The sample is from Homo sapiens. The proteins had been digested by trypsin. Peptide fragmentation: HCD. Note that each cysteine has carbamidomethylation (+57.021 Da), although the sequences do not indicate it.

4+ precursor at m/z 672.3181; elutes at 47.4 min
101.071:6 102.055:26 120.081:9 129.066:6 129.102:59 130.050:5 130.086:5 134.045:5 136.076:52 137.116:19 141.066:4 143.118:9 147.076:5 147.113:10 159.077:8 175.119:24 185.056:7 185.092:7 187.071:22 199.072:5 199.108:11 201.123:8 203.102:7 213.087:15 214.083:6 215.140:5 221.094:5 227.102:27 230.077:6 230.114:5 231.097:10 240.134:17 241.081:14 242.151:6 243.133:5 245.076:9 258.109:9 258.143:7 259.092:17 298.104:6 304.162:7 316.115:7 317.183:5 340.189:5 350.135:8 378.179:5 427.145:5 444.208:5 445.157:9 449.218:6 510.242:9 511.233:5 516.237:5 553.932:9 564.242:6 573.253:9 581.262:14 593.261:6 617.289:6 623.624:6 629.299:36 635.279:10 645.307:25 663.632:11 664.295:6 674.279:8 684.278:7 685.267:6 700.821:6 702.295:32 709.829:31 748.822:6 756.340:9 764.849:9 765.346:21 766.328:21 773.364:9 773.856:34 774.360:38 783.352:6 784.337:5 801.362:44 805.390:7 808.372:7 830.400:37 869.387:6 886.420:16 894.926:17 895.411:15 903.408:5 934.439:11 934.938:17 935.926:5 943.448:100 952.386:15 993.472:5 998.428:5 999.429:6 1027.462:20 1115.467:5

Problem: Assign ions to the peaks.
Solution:
| m/z | ion |
|---|---|
| 175.119 | y1 |
| 304.162 | y2 |
| 581.262 | y9++ |
| 645.307 | y10++ |
| 709.829 | y11++ |
| 773.856 | y12++ |
| 516.237 | y12+++ |
| 830.400 | y13++ |
| 553.932 | y13+++ |
| 894.926 | y14++ |
| 943.448 | y15++ |
| 629.299 | y15+++ |
| 258.143 | b2 |
| 444.208 | b4 |
| 573.253 | b5 |
| 702.295 | b6 |
| 801.362 | b7 |
| 1027.462 | b9 |
| 700.821 | y11-H2O++ |
| 764.849 | y12-H2O++ |
| 765.346 | y12-NH3++ |
| 886.420 | y14-NH3++ |
| 934.439 | y15-H2O++ |
| 934.938 | y15-NH3++ |
| 240.134 | b2-H2O |
| 684.278 | b6-H2O |
| 685.267 | b6-NH3 |
| 783.352 | b7-H2O |
| 784.337 | b7-NH3 |
| 773.364 | a7 |
| 159.077 | EG-CO internal |
| 187.071 | EG internal |
| 199.108 | PE-CO internal |
| 215.140 | EI-CO internal |
| 227.102 | PE internal |
| 230.114 | QE-CO internal |
| 231.097 | EE-CO internal |
| 241.081 | EE-H2O internal |
| 242.151 | IQ internal |
| 243.133 | EI internal |
| 258.109 | QE internal |
| 259.092 | EE internal |
| 298.104 | EGE-H2O internal |
| 316.115 | EGE internal |
| 340.189 | PEI internal |
| 445.157 | EGEE internal |
| 101.071 | Q immonium |
| 102.055 | E immonium |
| 774.360 | y12++ 13C |

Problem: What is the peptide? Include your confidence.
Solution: KEGEEEVPEIQEKEEQEEGRER
Chance of being right: 99%

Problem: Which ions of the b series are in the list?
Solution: b2, b4, b5, b6, b7 and b9.

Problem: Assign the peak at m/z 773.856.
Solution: Peak at m/z 773.856, assigned y12++: the last 12 residues (QEKEEQEEGRER), charge 2+.